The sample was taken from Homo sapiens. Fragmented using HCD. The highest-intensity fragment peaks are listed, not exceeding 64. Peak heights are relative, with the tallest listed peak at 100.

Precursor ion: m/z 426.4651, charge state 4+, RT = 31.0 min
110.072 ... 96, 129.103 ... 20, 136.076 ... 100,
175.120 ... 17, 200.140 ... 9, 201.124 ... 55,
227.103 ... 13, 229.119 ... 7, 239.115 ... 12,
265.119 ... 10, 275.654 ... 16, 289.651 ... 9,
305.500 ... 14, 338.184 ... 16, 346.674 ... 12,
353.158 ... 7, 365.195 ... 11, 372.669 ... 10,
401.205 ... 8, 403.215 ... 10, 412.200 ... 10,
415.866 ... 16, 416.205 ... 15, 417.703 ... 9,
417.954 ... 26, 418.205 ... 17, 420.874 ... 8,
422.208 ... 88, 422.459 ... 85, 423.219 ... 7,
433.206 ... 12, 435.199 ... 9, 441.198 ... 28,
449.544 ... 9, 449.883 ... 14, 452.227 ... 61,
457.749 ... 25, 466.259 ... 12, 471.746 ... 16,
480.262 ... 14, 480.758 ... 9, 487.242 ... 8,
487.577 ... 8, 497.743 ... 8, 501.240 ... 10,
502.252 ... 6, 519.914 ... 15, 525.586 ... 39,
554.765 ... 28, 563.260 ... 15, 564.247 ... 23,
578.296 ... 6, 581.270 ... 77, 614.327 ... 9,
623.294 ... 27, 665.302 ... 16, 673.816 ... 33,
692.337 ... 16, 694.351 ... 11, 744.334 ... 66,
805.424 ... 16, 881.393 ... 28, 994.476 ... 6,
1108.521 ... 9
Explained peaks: 136.076: imm(Y), 110.072: imm(H), 422.208: prec-17(4+), 422.459: prec-17(4+) M+1, 581.270: y4, 744.334: y5, 452.227: y3, 201.124: internal DI-28, 525.586: y12(3+), 673.816: y10(2+), 441.198: y6(2+), 881.393: y6, 554.765: y8(2+), 623.294: y9(2+), 564.247: y4-17, 175.120: y1, 805.424: b7-17, 665.302: y10-17(2+), 338.184: y2, 471.746: b8-17(2+), 415.866: y9(3+), 692.337: b6-17, 563.260: y4-18, 480.262: b8(2+), 449.883: y10(3+) M+1, 227.103: b2-17, 239.115: internal TH, 346.674: b6-17(2+), 365.195: internal HNI, 403.215: b7-17(2+), 372.669: y5(2+), 1108.521: y8, 449.544: y10(3+), 289.651: b5-17(2+), 435.199: y3-17, 487.577: y11(3+) M+1, 497.743: y7(2+), 487.242: y11(3+), 353.158: internal THN, 229.119: internal DI, 578.296: b5-17, 994.476: y7, 502.252: internal HNIH
Best hit: KDITHNIHYENYR (0.99)
Mods: none; Elemental formula: C75H111N23O23; Theoretical neutral mass: 1701.8223 Da; Intensity explained: 81%; Organism: Homo sapiens; Precursor neutral mass: 1701.831 Da